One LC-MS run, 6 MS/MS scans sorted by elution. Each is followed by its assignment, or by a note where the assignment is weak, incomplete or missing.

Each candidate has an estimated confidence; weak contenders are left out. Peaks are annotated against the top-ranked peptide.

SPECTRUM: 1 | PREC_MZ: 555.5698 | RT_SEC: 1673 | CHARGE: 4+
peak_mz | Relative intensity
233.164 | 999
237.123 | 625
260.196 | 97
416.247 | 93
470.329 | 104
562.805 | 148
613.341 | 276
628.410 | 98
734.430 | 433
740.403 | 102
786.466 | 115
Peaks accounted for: 260.196 is y2 +IK | 470.329 is y4 +PI | 628.410 is y6 +SA | 786.466 is y8 +SA | 613.341 is y13²⁺ | 233.164 is a2
Likeliest peptide: FIPSRPAPKPPSSASASAPIIK (prob. 60%); alternatively anything else (prob. 40%)

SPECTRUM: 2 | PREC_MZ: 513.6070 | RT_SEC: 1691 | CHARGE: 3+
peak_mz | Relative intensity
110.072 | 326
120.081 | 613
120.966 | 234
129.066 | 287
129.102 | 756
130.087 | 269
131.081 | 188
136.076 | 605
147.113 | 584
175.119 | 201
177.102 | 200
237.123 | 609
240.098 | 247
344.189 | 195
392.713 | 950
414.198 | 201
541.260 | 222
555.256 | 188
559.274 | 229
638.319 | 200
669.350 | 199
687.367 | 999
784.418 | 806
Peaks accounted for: 147.113 is y1 +K | 687.367 is y6 | 344.189 is y6²⁺ | 784.418 is y7 +P | 392.713 is y7²⁺ | 559.274 is b6 | 129.102 is y1-H2O | 130.087 is y1-NH3 | 669.350 is y6-H2O | 541.260 is b6-H2O | 638.319 is b7-H2O | 131.081 is a2
Likeliest peptide: SAIESAPVPPSEQVK (prob. 90%)
Chemical formula: C67H111N17O24 | Explained intensity: 60% | Cleavages seen: 4 of 14 | Protein: Eukaryotic initiation factor 4F subunit p150 (TIF4631, P39935)

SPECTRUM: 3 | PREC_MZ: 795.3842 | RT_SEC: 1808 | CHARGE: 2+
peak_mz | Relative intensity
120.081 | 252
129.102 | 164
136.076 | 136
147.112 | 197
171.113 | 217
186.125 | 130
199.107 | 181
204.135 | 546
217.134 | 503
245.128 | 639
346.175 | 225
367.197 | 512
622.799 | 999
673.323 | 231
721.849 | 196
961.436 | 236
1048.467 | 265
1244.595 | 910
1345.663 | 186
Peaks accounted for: 147.112 is y1 +K | 204.135 is y2 +G | 367.197 is y3 +Y | 961.436 is y8 | 1048.467 is y9 +S | 1244.595 is y11 +PV | 622.799 is y11²⁺ | 673.323 is y12²⁺ +T | 721.849 is y13²⁺ +P | 245.128 is b2 +FP | 346.175 is b3 +T | 129.102 is y1-H2O | 186.125 is y2-H2O | 217.134 is a2 | 171.113 is int(PT-CO) | 199.107 is int(PT) | 120.081 is Imm-F | 136.076 is Imm-Y
Likeliest peptide: FPTPVSHNDDLYGK (prob. 99%)
Chemical formula: C72H104N18O23 | Explained intensity: 97% | Cleavages seen: 8 of 13 | Protein: Large ribosomal subunit protein uL1A (RPL1A, P0CX43)

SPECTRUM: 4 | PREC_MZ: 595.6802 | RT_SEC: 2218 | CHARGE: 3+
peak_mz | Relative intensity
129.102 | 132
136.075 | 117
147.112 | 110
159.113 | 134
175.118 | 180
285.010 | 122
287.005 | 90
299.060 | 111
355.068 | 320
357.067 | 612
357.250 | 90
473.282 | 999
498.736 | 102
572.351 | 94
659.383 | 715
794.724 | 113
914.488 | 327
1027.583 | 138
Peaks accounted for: 175.118 is y1 +R | 473.282 is y5 | 572.351 is y6 +V | 659.383 is y7 +S | 914.488 is b9 | 1027.583 is b10 +L
Likeliest peptide: KLIQGSTEGLVSVGAVAR (prob. 90%)
Chemical formula: C77H137N23O25 | Explained intensity: 54% | Cleavages seen: 6 of 17 | Protein: Eukaryotic translation initiation factor 3 subunit A (RPG1, P38249)

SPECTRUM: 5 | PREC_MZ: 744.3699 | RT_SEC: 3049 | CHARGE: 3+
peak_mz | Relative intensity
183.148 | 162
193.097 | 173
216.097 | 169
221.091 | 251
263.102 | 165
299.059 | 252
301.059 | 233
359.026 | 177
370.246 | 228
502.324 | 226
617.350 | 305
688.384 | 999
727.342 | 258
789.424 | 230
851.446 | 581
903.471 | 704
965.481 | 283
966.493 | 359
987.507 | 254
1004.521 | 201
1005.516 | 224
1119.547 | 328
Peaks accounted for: 502.324 is y4 | 617.350 is y5 +D | 789.424 is y7 +TA | 903.471 is y8 +N | 1004.521 is y9 +T | 1119.547 is y10 +D | 370.246 is b3 +KIQ | 688.384 is b6 +NFG | 851.446 is b7 +Y | 965.481 is b8 +N | 987.507 is y9-NH3 | 193.097 is int(GY-CO) | 216.097 is int(TN) | 221.091 is int(GY) | 263.102 is int(FD) | 1005.516 is y9 13C
Likeliest peptide: KIQNFGYNFDTNTADELIK (prob. 99%)
Chemical formula: C100H151N25O33 | Explained intensity: 79% | Cleavages seen: 10 of 18 | Protein: Protein SSD1 (SSD1, P24276)

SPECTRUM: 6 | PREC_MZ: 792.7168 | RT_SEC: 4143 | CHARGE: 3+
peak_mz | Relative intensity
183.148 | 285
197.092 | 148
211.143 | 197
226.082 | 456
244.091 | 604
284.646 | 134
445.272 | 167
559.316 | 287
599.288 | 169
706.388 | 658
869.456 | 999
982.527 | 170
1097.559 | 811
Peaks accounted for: 445.272 is y4 | 559.316 is y5 +N | 706.388 is y6 +F | 869.456 is y7 +Y | 982.527 is y8 +L | 1097.559 is y9 +D | 244.091 is b2 +EN | 226.082 is b2-H2O | 599.288 is b5-H2O | 183.148 is int(PI-CO) | 211.143 is int(PI)
Likeliest peptide: ENYPIVGSASNFDLYFNNAIK (prob. 90%)
Chemical formula: C109H158N26O34 | Explained intensity: 94% | Cleavages seen: 7 of 20 | Protein: Histone H1 (HHO1, P53551)

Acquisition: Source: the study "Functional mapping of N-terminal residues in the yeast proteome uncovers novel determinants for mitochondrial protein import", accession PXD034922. Taxon: Saccharomyces cerevisiae. The sample: strain: BY4741; material: cells; genotype: ARD1-protein A tagged; treatment: bait Ard1p (NatA); extract: IgG affinity purification of translating ribosomes (sel-TRAP). Proteolysis was carried out with trypsin. Tandem mass spectra were obtained on Q Exactive by means of HCD fragmentation.